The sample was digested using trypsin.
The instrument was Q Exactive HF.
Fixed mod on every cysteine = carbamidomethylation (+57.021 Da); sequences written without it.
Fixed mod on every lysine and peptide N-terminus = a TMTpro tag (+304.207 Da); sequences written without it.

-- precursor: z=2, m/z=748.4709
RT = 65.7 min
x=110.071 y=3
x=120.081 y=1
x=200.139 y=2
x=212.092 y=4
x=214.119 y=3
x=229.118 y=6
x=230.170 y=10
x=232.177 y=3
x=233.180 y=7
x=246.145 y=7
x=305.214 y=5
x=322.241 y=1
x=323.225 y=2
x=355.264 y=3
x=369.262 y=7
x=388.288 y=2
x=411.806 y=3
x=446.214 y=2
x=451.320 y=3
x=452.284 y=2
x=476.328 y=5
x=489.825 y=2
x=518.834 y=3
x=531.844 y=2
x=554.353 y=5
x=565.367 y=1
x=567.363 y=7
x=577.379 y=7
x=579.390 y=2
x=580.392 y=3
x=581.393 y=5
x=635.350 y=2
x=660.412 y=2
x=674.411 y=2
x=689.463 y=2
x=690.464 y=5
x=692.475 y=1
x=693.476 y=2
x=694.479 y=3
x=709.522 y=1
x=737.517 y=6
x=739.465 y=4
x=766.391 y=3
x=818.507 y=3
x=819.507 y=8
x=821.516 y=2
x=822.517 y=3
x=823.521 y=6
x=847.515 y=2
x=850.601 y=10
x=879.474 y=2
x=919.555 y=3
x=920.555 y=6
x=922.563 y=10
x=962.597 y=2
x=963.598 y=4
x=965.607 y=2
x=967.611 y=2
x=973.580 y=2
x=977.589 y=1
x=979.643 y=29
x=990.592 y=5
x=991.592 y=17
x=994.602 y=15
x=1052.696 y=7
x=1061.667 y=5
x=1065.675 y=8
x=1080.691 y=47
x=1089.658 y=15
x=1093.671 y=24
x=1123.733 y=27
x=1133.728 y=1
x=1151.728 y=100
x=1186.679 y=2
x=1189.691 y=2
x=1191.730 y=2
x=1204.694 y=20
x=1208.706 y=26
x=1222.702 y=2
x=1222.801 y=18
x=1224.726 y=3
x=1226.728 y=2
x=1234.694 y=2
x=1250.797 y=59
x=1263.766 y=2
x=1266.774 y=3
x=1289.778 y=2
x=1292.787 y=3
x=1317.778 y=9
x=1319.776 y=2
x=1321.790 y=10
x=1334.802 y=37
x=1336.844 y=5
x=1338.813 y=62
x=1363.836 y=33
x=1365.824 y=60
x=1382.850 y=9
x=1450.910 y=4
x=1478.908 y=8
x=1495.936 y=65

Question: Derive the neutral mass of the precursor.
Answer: Subtract 1.00728 from the m/z and multiply the result by 2: 1494.927 Da.

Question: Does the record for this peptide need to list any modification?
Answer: Modifications to report: none.

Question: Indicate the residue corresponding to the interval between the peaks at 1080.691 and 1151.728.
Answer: It works out to 71.037, which fits alanine (A) (residue mass 71.037).

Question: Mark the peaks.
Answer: y2-NH3 at 229.118, y2 at 246.145, tag ion at 305.214, b4-H2O++ at 531.844, b5-H2O++ at 567.363, b7-NH3++ at 674.411, a1 at 709.522, b1 at 737.517, prec-H2O++ at 739.465, b2 at 850.601, b3 at 979.643, a4 at 1052.696, b4 at 1080.691, a5 at 1123.733, b5-H2O at 1133.728, b5 at 1151.728, a6 at 1222.801, b6 at 1250.797, prec at 1495.936

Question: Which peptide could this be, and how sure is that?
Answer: KLETAVNL (strong, 95%)

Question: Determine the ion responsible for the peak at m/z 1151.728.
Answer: Identity of m/z 1151.728: b5 - the first 5 residues (KLETA), charge 1+.

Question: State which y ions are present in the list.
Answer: y2.